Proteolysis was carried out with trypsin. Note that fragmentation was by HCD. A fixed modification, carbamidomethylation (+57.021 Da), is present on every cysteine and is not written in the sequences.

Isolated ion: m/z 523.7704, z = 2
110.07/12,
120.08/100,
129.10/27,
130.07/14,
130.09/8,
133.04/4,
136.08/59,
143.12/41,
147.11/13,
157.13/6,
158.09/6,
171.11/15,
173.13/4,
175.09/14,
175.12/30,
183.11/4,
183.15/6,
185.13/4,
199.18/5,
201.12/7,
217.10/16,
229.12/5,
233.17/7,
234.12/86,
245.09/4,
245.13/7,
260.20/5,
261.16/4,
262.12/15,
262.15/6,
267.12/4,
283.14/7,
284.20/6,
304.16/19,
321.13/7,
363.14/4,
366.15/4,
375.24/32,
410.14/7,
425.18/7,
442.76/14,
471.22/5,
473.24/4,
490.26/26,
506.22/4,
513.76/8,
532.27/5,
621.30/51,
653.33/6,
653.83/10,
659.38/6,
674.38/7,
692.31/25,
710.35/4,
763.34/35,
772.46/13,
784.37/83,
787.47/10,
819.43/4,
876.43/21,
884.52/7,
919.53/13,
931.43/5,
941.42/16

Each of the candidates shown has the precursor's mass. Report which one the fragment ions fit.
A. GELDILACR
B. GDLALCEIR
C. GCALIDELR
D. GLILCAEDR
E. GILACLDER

Pick E, GILACLDER.

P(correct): 99%
Marked peaks: y1 (175.12); y2 (304.16); y4 (532.27); y5 (692.31); y6 (763.34); y7 (876.43); b2 (171.11); b3 (284.20); y1-NH3 (158.09); a2 (143.12); Imm-C(cam) (133.04)
Probably co-isolated: NFYMDLSR [z=2] - b2 (262.12); y2 (262.15); y3 (375.24); b3 (425.18); y4 (490.26); y5 (621.30); y6 (784.37); y7 (931.43)